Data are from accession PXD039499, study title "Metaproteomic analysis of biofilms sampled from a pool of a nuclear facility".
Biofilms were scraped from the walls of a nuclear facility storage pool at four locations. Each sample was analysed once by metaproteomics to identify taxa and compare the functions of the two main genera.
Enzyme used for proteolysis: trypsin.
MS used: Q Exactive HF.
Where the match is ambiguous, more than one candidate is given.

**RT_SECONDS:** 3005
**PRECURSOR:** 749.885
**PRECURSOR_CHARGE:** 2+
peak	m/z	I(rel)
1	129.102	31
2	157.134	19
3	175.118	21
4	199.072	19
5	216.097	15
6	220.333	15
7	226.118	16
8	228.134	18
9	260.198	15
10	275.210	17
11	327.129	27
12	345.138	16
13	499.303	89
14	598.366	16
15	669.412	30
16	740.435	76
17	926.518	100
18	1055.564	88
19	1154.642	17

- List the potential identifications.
  DTQVEWAAVPGAVR (prob. 0.99)

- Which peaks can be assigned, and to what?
  175.118 = y(1); 499.303 = y(5); 598.366 = y(6); 669.412 = y(7); 740.435 = y(8); 926.518 = y(9); 1055.564 = y(10); 1154.642 = y(11); 345.138 = b(3); 199.072 = b(2)-H2O; 327.129 = b(3)-H2O; 226.118 = internal PGA; 228.134 = internal QV

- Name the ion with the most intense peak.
  For m/z 926.518, the assignment is y(9): the last 9 residues (WAAVPGAVR), charge 1+.

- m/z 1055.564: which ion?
  Peak at m/z 1055.564, assigned y(10): the last 10 residues (EWAAVPGAVR), charge 1+.

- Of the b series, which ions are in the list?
  b3.